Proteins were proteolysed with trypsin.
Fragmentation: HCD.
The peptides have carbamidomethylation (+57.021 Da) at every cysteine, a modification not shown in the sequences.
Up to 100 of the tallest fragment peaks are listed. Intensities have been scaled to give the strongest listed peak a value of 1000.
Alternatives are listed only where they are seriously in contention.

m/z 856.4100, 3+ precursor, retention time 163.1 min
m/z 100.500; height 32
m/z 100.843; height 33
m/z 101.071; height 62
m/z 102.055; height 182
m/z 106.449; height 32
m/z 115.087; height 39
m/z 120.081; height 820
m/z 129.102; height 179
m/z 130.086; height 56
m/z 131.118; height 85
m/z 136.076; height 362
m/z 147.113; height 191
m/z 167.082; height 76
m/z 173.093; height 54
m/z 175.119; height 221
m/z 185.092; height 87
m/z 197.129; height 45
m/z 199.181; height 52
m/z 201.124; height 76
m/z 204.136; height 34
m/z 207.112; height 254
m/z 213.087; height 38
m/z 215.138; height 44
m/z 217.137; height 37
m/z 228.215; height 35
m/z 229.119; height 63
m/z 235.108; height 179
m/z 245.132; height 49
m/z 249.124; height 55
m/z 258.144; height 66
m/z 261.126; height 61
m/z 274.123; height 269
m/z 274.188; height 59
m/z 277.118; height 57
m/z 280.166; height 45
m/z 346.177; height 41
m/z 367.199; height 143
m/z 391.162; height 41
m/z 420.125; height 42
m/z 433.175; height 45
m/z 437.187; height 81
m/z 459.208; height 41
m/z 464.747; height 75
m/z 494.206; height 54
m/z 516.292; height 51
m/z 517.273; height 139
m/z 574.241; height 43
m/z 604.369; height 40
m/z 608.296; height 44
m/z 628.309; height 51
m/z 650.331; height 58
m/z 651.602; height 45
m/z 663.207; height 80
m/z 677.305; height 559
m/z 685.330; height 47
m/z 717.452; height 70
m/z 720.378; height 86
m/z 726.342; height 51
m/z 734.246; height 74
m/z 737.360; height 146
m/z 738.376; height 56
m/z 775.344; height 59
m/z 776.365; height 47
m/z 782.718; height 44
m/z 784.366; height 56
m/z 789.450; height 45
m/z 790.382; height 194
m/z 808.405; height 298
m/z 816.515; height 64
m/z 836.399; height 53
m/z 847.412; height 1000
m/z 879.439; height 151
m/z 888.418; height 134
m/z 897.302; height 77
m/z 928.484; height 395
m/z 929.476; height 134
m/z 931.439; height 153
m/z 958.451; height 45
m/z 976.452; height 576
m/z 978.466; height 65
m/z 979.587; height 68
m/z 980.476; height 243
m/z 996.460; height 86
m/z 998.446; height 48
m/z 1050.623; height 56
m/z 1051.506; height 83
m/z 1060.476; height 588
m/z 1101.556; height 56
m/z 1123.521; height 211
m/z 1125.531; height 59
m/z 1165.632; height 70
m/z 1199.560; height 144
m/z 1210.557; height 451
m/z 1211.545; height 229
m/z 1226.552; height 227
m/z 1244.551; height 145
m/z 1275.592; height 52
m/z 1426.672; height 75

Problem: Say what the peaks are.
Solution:
y7: 847.41
Imm-F: 120.08
b9: 1060.48
y8: 976.45
y5: 677.31
y10: 1210.56
internal LC: 274.12
internal SF-CO: 207.11
b11-H2O: 1226.55
y1: 175.12
y9: 1123.52
y6: 790.38
Imm-E: 102.06
internal SF: 235.11
b8: 931.44
y4: 517.27
internal PS: 185.09
internal SI: 201.12
internal PS-H2O: 167.08
b13-H2O: 1426.67
a3: 258.14
internal DI: 229.12
internal IM(ox): 261.13
y2: 274.19
internal FE: 277.12
b7: 784.37
internal FE-CO: 249.12
internal IT-H2O: 197.13
y8-H2O: 958.45
b4: 433.18
internal IT: 215.14

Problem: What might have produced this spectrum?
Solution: GDIM(ox)ITHFEPSISFEGLCNEVR
Match confidence: strong

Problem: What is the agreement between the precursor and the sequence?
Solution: Since the calculated m/z is 856.4017, the error works out to +9.7 ppm.

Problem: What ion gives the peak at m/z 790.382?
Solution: That peak, m/z 790.382, is y6: the last 6 residues (LCNEVR), charge 1+.

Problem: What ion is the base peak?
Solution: m/z 847.412 = y7; the last 7 residues (GLCNEVR), charge 1+.